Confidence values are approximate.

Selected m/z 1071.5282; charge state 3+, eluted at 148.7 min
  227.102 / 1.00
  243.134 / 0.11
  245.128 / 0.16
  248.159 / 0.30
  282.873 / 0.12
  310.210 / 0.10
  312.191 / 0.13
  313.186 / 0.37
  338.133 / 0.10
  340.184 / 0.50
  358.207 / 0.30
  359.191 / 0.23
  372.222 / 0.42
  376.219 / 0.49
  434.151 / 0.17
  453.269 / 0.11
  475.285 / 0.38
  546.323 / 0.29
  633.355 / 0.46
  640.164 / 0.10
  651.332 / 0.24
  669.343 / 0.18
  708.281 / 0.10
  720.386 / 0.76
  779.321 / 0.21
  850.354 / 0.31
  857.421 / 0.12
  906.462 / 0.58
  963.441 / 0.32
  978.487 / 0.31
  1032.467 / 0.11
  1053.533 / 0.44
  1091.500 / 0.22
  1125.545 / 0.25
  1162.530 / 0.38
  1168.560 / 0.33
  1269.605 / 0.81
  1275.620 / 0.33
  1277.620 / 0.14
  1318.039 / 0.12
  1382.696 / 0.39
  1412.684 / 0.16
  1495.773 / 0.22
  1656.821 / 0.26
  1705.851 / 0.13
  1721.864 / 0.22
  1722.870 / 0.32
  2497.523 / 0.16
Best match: AQIPFTAC(cam)MAALSEPEILTDFWSSAVQTK [99%]
Modified residues: carbamidomethylation on C8 | Molecular formula: C144H222N34O45S2 | Monoisotopic mass: 3211.5570 Da | Precursor mass error: +1.8 ppm | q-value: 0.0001 | Protein: Ubiquitin carboxyl-terminal hydrolase (USP5, A0A671YHY2) | Position in protein: 523-551 | Organism: Sparus aurata
Peak assignments:
227.10: int(EP)
243.13: int(EI)
245.13: int(PF)
248.16: y2
313.19: b3
340.18: int(PEI)
358.21: y3-H2O
359.19: y3-NH3
376.22: y3
434.15: int(AC(cam)MA)
453.27: int(PEIL)
475.29: y4
546.32: y5
633.36: y6
669.34: int(PEILTD)
708.28: int(PFTAC(cam)M)
720.39: y7
906.46: y8
1053.53: y9
1091.50: b10
1162.53: b11
1168.56: y10
1269.61: y11
1275.62: b12
1382.70: y12
1495.77: y13
1721.86: y15
1722.87: y15 isotope

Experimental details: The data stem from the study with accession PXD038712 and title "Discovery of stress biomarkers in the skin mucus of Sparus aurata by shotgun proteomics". Species sampled: Sparus aurata. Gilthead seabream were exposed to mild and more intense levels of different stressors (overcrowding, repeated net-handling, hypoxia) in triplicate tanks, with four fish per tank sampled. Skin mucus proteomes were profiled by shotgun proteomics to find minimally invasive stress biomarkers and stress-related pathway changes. Experimental condition: material: skin mucus; treatment: hypoxia. Proteolysis was carried out with trypsin. The mass spectrometer used for acquisition was Q Exactive.